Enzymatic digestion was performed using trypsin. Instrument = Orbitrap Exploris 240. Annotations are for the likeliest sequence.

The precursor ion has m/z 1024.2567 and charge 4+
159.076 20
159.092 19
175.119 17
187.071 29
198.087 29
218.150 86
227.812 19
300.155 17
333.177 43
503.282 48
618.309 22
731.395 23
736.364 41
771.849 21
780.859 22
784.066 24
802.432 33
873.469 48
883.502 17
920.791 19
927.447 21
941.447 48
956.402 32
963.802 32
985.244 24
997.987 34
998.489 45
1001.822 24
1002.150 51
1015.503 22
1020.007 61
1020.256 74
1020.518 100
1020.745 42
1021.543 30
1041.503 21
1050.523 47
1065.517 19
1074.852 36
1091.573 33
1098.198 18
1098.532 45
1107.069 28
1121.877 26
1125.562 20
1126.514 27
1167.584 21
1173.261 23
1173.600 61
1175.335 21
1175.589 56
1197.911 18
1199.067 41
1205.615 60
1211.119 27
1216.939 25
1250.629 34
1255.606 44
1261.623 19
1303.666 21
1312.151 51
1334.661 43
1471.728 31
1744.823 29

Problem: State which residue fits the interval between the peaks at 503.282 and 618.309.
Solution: The difference is 115.027, which corresponds to aspartate (D), residue mass 115.027.

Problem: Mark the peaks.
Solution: y2 +AK = 218.15, y3 +D = 333.18, y5 +AV = 503.28, y6 +D = 618.31, y7 +L = 731.40, y8 +A = 802.43, y9 +A = 873.47, y11 +AF = 1091.57, y12 +N = 1205.62, y13 +E = 1334.66, y14 +H = 1471.73, y14^2+ = 736.36, y19^2+ = 1050.52, y20^2+ +L = 1107.07, y21^2+ +H = 1175.59, y21^3+ = 784.07, y22^2+ +A = 1211.12, y34^3+ = 1173.26, y35^3+ +M = 1216.94, y36^3+ +T = 1250.63, b2 +GT = 159.08, b17^2+ = 780.86, b19 +LA = 1744.82, b20^2+ +H = 941.45, b21^2+ +L = 997.99, b22^2+ +S = 1041.50, b24^2+ +WE = 1199.07, b25^2+ +I = 1255.61, b26^2+ +L = 1312.15, b27^3+ +H = 920.79, b28^3+ +E = 963.80, b29^3+ +N = 1001.82, b32^3+ +AFA = 1098.20, b33^3+ +A = 1121.88, b35^3+ +LD = 1197.91, y18-NH3^2+ = 998.49, b3-H2O = 198.09, b17-H2O^2+ = 771.85, p-NH3^4+ = 1020.01, internal GE = 187.07, internal ALD = 300.16, W immonium = 159.09, b29^3+ iso1 = 1002.15, p-NH3^4+ iso1 = 1020.26, b32^3+ iso1 = 1098.53, y34^3+ iso1 = 1173.60

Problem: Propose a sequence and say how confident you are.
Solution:
- GTGETMSGGRPTQAGTALAHLSWEILHENAFAALDAVDAK	near certain

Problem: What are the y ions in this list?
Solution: y2, y3, y5, y6, y7, y8, y9, y11, y12, y13, y14, y19, y20, y21, y22, y34, y35 and y36.

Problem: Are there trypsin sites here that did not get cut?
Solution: None present.

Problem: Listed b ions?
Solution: b2, b17, b19, b20, b21, b22, b24, b25, b26, b27, b28, b29, b32, b33 and b35.

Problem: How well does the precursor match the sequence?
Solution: m/z calculated: 1024.2564. Resulting error: +0.3 ppm.